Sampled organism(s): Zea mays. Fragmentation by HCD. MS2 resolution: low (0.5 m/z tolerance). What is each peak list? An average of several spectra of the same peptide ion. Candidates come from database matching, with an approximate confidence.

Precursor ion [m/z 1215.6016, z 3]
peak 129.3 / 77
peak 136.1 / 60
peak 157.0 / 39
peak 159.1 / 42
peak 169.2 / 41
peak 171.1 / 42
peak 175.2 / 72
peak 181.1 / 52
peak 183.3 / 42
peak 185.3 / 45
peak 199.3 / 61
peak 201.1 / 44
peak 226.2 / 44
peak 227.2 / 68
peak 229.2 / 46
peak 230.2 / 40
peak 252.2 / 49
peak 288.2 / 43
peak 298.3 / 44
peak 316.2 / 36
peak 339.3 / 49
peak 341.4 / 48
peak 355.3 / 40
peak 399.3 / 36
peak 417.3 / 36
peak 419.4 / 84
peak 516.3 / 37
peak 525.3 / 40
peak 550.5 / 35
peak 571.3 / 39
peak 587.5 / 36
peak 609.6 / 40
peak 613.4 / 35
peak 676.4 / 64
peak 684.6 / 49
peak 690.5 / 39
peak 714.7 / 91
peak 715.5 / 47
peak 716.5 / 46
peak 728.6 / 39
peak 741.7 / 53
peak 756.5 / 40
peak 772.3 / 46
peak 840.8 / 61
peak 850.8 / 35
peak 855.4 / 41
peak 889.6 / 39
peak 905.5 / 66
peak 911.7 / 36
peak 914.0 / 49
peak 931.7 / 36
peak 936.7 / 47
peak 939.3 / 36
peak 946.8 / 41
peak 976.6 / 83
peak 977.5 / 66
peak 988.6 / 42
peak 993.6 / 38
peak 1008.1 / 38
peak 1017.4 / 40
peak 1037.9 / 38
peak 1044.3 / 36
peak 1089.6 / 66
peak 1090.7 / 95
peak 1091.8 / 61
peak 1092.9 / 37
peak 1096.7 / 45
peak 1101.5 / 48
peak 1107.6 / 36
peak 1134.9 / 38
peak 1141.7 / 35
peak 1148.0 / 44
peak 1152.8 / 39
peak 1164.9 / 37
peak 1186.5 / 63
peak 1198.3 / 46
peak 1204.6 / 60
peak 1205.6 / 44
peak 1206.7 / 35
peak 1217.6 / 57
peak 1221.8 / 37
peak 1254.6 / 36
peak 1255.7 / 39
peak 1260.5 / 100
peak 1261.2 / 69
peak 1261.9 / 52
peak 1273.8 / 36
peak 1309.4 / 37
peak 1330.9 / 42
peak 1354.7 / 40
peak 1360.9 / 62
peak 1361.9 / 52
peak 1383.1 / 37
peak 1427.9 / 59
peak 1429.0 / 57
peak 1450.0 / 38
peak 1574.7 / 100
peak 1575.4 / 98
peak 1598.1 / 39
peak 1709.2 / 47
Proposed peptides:
  VEPTAPESGC(cam)LRPSDIILSFDGVDIANDGTVPFR	high, 90%
Modified residues: carbamidomethylation on C10 | Calculated monoisotopic mass: 3643.7828 Da | Intensity explained: 19% | Bonds covered: 11 of 33
Interpreted peaks:
y1 175.2
a2 201.1
b2 229.2
a3 298.3
y3 419.4
y6 676.4
y8 905.5
y9 976.6
y10 1089.6
y11 1204.6
y11 isotope 1205.6
y24++ 1309.4
y13 1360.9
y13 isotope 1361.9
b27++ 1427.9
y32++ 1709.2